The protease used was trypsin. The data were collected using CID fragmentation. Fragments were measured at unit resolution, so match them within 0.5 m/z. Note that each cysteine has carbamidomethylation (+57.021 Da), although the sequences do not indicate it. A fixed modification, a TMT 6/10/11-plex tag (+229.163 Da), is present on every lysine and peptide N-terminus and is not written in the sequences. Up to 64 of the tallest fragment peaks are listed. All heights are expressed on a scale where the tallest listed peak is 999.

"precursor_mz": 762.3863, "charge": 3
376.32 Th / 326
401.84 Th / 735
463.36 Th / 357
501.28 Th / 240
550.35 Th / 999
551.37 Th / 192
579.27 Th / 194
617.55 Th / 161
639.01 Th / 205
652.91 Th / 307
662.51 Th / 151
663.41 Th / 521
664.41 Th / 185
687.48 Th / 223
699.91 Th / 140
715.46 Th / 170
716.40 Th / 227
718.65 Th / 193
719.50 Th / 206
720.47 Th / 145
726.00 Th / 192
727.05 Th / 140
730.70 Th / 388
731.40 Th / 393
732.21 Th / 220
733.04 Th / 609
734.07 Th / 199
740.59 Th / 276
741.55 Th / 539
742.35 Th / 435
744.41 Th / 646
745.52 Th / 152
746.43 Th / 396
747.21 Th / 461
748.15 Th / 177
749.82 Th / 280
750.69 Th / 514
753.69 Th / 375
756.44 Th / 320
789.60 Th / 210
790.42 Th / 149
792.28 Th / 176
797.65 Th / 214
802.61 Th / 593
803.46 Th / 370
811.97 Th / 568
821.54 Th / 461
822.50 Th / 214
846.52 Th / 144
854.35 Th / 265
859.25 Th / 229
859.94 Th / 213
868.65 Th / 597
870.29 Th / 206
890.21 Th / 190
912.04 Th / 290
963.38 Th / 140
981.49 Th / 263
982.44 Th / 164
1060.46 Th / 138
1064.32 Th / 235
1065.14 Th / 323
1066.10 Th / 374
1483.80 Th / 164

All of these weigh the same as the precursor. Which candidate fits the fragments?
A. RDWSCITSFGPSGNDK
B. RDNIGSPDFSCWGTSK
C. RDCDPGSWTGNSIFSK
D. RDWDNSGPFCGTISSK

D; RDWDNSGPFCGTISSK. b and y ions matched in the spectrum: 9 for A, 5 for B, 6 for C and 19 for D.

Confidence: very strong
Annotation: {"376.32": "y1", "401.84": "b4++", "463.36": "y2", "501.28": "b2", "550.35": "y3", "551.37": "y3 isotope", "579.27": "b8++", "652.91": "b9++", "663.41": "y4", "664.41": "y4 isotope", "687.48": "b3", "733.04": "b10++", "756.44": "prec-H2O+++", "811.97": "b12++", "821.54": "y6", "822.50": "y6 isotope", "868.65": "b13++", "912.04": "b14++", "981.49": "y7", "982.44": "y7 isotope", "1060.46": "b7", "1483.80": "y12"}